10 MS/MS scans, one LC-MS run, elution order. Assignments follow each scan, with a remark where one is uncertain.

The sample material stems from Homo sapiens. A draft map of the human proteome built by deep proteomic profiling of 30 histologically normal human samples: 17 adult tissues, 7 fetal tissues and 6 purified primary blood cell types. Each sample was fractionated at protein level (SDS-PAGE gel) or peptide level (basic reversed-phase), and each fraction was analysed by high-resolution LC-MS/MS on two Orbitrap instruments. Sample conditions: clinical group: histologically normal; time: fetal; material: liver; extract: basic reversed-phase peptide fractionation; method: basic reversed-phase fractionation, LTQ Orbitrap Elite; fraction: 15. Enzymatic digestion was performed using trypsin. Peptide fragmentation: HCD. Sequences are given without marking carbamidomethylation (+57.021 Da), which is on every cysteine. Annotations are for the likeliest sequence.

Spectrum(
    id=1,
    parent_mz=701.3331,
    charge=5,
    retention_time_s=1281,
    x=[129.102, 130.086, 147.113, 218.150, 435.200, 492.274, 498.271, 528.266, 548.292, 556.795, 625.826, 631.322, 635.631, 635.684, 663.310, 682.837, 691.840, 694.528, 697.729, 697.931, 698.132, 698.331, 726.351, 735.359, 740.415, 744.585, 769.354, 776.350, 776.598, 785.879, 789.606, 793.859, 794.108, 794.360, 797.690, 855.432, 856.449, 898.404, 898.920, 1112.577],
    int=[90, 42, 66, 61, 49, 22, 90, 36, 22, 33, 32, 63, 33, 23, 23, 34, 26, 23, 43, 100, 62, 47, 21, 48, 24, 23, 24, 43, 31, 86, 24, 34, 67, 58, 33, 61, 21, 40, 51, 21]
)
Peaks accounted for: 129.102 y1-H2O; 130.086 y1-NH3; 147.113 y1; 218.150 y2; 492.274 b8^2+; 498.271 y9^2+; 528.266 b4; 556.795 b9^2+; 682.837 b11^2+; 691.840 y13^2+; 697.729 parent-H2O^5+; 697.931 parent-NH3^5+; 698.132 parent-NH3^5+ M+1; 698.331 parent-NH3^5+ M+2; 726.351 b12^2+; 735.359 y14^2+; 740.415 b6; 769.354 b21^3+; 785.879 y15^2+; 797.690 y23^3+; 1112.577 b9
Interpretation: ARYHLVDKEHDSAEGSHTSGQSN[+0.9840]GRDHQALAK (confidence 85%)
Theoretical neutral mass: 3501.6370 Da
Protein: Protein argonaute-2 (AGO2, Q9UKV8)

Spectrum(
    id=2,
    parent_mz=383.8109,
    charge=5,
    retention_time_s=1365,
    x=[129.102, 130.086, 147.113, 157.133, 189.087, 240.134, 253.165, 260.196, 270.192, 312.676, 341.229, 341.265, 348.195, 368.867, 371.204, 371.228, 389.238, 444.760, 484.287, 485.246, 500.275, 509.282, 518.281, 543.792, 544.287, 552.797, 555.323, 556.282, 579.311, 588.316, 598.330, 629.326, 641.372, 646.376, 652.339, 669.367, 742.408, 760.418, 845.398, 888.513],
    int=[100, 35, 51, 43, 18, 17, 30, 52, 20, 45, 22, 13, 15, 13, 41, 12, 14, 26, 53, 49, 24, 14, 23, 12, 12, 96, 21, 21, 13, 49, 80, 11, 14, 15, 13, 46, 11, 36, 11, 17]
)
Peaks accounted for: 129.102 y1-H2O; 130.086 y1-NH3; 147.113 y1; 157.133 a2; 260.196 y2; 270.192 internal-LR; 341.229 b3; 368.867 y9^3+; 371.204 internal-RVD; 371.228 y3-H2O; 389.238 y3; 444.760 y7^2+; 484.287 internal-LRVD; 485.246 internal-RVDN; 500.275 y4-H2O; 509.282 y8^2+; 518.281 y4; 543.792 y9-H2O^2+; 544.287 y9-NH3^2+; 552.797 y9^2+; 555.323 b5; 579.311 y10-H2O^2+; 588.316 y10^2+; 641.372 a6; 646.376 y5; 652.339 b6-NH3; 669.367 b6; 742.408 y6-H2O; 760.418 y6; 888.513 y7
Interpretation: ALRVDNAASEKNKEELK (confidence 99%)
Theoretical neutral mass: 1914.0171 Da

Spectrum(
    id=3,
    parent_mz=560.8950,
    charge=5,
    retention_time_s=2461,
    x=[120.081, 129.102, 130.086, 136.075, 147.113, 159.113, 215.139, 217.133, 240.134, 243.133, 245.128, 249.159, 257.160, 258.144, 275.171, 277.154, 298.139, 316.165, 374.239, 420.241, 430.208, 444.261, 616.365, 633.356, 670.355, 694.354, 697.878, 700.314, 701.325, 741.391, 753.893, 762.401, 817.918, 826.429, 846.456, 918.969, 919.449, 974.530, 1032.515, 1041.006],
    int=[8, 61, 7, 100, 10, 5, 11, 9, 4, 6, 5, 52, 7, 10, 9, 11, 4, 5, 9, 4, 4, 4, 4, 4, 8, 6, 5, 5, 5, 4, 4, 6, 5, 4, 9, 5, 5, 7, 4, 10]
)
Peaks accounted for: 120.081 F immonium; 129.102 y1-H2O; 130.086 y1-NH3; 136.075 Y immonium; 147.113 y1; 215.139 internal-LE-CO; 217.133 internal-PF-CO; 243.133 internal-LE; 245.128 internal-PF; 249.159 a2; 257.160 y2-H2O; 258.144 y2-NH3; 275.171 y2; 277.154 b2; 316.165 internal-PFA; 374.239 y3; 430.208 internal-PFAN; 444.261 internal-KPFA; 616.365 y5; 633.356 y10^2+; 694.354 y17^3+; 697.878 y11^2+; 753.893 y12-NH3^2+; 762.401 y12^2+; 817.918 y13-NH3^2+; 826.429 y13^2+; 846.456 y7; 918.969 y15^2+; 1032.515 y17-NH3^2+
Interpretation: YLESVKPFANQEEYKKTEEIVQK (confidence 99%)
Theoretical neutral mass: 2799.4331 Da
Protein: Peroxisomal carnitine O-octanoyltransferase (CROT, Q9UKG9)

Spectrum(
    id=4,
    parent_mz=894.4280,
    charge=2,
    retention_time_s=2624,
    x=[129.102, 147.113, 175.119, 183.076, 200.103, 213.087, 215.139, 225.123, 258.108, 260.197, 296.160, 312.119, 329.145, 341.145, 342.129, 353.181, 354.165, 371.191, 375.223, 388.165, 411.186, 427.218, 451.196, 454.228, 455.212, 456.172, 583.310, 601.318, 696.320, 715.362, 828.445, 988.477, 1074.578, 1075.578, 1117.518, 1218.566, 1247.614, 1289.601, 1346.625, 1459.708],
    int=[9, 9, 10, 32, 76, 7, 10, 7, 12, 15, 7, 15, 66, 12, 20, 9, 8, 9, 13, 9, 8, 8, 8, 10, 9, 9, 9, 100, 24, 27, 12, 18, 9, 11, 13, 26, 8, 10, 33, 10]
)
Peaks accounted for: 129.102 y1-H2O; 147.113 y1; 183.076 b2-NH3; 200.103 b2; 258.108 internal-QE; 260.197 y2; 312.119 b3-NH3; 329.145 b3; 341.145 internal-NPQ[+0.9840]; 342.129 internal-PQ[+0.9840]D; 353.181 internal-QEL-H2O; 371.191 internal-QEL; 375.223 y3; 388.165 internal-CLN; 454.228 internal-LNPQ[+0.9840]; 455.212 internal-PQ[+0.9840]DL; 456.172 internal-NPQ[+0.9840]D; 583.310 y5-H2O; 601.318 y5; 715.362 y6; 828.445 y7; 988.477 y8; 1117.518 y9; 1218.566 y10; 1289.601 y11; 1346.625 y12; 1459.708 y13
Interpretation: AQELGATECLNPQ[+0.9840]DLK (confidence 99%)
Theoretical neutral mass: 1786.8407 Da
Protein: Alcohol dehydrogenase 6 (ADH6, P28332)

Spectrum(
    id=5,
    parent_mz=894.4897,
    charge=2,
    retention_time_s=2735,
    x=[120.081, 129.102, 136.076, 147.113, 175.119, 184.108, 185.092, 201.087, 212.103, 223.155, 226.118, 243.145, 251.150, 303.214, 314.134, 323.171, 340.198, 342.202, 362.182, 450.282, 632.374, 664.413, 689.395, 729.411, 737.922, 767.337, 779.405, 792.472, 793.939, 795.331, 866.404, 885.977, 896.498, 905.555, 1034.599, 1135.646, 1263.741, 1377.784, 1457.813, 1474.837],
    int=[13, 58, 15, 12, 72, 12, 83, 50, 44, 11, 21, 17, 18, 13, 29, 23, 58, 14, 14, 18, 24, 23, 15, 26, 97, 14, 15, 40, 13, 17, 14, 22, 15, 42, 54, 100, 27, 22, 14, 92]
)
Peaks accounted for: 120.081 F immonium; 175.119 y1; 184.108 internal-PN-CO; 185.092 b2; 201.087 internal-AE; 212.103 internal-PN; 243.145 internal-NK; 303.214 y2; 314.134 b3; 340.198 internal-PNK; 450.282 y3; 632.374 y10^2+; 664.413 y5; 689.395 y11^2+; 729.411 y12-NH3^2+; 737.922 y12^2+; 792.472 y6; 885.977 parent-NH3^2+; 905.555 y7; 1034.599 y8; 1135.646 y9; 1263.741 y10; 1377.784 y11; 1457.813 y12-NH3; 1474.837 y12
Interpretation: [+42.0106]-AAEPNKTEIQTLFKR (confidence 99%)
Theoretical neutral mass: 1786.9577 Da
Protein: ADP-ribosylation factor GTPase-activating protein 2 (ARFGAP2, Q8N6H7)

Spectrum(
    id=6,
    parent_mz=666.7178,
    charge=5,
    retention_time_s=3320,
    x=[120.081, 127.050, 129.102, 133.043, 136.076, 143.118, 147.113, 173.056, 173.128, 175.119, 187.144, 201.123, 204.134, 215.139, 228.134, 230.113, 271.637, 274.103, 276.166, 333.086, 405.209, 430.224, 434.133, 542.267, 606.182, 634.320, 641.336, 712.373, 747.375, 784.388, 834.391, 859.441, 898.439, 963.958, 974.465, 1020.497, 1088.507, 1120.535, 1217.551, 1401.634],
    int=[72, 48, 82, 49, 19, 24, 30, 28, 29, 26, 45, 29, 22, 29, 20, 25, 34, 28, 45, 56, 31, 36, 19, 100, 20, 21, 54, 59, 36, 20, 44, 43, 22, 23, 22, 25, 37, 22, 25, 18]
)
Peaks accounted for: 120.081 F immonium; 133.043 C(cam) immonium; 173.056 b2; 173.128 internal-SL-CO; 175.119 y1; 187.144 internal-TL-CO; 201.123 internal-SL; 215.139 internal-TL; 230.113 internal-TQ; 271.637 y4^2+; 274.103 internal-GDT; 276.166 y2; 333.086 b3; 405.209 y3; 430.224 y7^2+; 434.133 internal-CGDT; 542.267 y4; 606.182 b6; 641.336 y5; 712.373 y6; 747.375 y19^3+; 834.391 y14^2+; 859.441 y7; 898.439 y15^2+; 963.958 y16^2+; 974.465 y8; 1020.497 y17^2+; 1088.507 y9; 1217.551 y10
Interpretation: GDCGDTLAATQSLLMKHEALENDFAVHETR (confidence 99%)
Theoretical neutral mass: 3328.5452 Da
Protein: Spectrin alpha chain, erythrocytic 1 (SPTA1, P02549)

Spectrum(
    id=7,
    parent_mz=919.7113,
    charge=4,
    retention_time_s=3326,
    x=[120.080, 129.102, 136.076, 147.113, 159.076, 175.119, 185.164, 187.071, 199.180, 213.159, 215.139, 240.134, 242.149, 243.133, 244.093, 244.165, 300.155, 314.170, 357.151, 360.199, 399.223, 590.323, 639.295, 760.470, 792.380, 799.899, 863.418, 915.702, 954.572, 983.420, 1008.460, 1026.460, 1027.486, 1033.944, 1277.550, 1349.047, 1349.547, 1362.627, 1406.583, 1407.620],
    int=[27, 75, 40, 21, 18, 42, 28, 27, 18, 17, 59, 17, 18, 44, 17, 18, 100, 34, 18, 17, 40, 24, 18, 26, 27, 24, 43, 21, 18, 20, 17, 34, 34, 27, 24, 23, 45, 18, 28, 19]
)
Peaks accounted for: 136.076 Y immonium; 175.119 y1; 215.139 a2; 243.133 b2; 244.093 internal-EGG; 300.155 internal-IEG; 314.170 b3; 590.323 y5; 639.295 y12^2+; 792.380 y7; 863.418 y8
Interpretation: ELAVNKTQLENIQKTGQEMIEGGHYASDNVTTR via the M+1 peak (confidence 45%); alternatively ELAVNKTQLENIQKTGQ[+0.9840]EMIEGGHYASDNVTTR (confidence 10%)

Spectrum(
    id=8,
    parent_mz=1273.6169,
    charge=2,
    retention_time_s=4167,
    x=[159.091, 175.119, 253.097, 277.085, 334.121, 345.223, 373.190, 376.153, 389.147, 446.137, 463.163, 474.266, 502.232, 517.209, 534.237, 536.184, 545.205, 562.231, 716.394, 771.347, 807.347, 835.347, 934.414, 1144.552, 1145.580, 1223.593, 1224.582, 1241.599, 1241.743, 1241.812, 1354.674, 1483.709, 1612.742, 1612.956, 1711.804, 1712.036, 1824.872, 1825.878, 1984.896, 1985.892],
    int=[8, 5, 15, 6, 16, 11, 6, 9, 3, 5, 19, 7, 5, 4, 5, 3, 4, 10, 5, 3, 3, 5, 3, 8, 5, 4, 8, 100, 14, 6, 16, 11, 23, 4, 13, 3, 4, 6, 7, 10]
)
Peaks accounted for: 159.091 W immonium; 175.119 y1; 334.121 b2; 345.223 y3; 373.190 internal-VCL; 376.153 internal-M[+15.9949]EV; 389.147 internal-EVC; 463.163 b3; 474.266 y4; 502.232 internal-EVCL; 534.237 a4; 536.184 internal-M[+15.9949]EVC; 562.231 b4; 716.394 y6; 771.347 b6-CH4SO; 807.347 a6; 835.347 b6; 934.414 b7
Interpretation: WM[+15.9949]EVCLVEELPPTTELEEGLR (confidence 90%)
Theoretical neutral mass: 2545.2080 Da
Protein: Ras GTPase-activating-like protein IQGAP2 (IQGAP2, Q13576)

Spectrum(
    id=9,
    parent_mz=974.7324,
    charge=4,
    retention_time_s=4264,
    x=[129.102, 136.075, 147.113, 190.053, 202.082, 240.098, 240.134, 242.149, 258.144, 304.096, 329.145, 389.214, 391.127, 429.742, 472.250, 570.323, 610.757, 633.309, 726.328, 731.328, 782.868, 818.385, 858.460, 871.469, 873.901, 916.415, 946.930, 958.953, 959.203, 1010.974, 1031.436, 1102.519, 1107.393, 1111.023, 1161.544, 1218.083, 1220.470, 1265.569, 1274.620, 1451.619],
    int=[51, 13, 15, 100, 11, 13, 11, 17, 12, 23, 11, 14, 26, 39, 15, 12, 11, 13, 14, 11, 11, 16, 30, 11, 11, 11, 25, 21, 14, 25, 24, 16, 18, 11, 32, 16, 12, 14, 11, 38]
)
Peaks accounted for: 129.102 y1-H2O; 136.075 Y immonium; 147.113 y1; 190.053 b1; 240.098 b2-CH4SO; 242.149 internal-AIG; 258.144 y2-NH3; 304.096 b2; 329.145 internal-EQA; 389.214 y3; 391.127 b3; 429.742 y7^2+; 610.757 b10^2+; 633.309 y10^2+; 731.328 b12^2+
Interpretation: [+42.0106]-M[+15.9949]NSSDEEKQLQLITSLKEQAIGEYEDLRAENQK (confidence 90%)
Theoretical neutral mass: 3894.8793 Da
Protein: Shootin-1 (SHTN1, A0MZ66)

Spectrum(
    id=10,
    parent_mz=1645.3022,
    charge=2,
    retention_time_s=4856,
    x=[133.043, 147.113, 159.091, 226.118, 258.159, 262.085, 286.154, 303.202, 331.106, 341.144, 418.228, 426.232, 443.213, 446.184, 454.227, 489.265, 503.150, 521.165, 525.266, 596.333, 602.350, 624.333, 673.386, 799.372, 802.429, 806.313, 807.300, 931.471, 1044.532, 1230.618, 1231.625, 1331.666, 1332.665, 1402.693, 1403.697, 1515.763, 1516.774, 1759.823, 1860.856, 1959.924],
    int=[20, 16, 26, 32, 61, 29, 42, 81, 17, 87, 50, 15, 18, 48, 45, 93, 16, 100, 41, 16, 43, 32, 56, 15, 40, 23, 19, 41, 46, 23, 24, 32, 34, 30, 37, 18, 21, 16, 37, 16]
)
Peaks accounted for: 133.043 C(cam) immonium; 147.113 y1; 159.091 W immonium; 226.118 internal-PQ; 258.159 a2; 262.085 internal-CT; 286.154 b2; 303.202 y3; 341.144 internal-DPQ; 418.228 y4; 443.213 internal-LEEA; 446.184 b3; 454.227 internal-PQDL; 489.265 y5; 525.266 internal-PQDLA; 602.350 y6; 624.333 internal-PQDLAV; 673.386 y7; 802.429 y8; 806.313 b7; 931.471 y9
Interpretation: WVCTSGDPQDLAVTDELATSVLEEAIADGVK (confidence 90%)
Theoretical neutral mass: 3288.5708 Da
Protein: Urocanate hydratase (UROC1, Q96N76)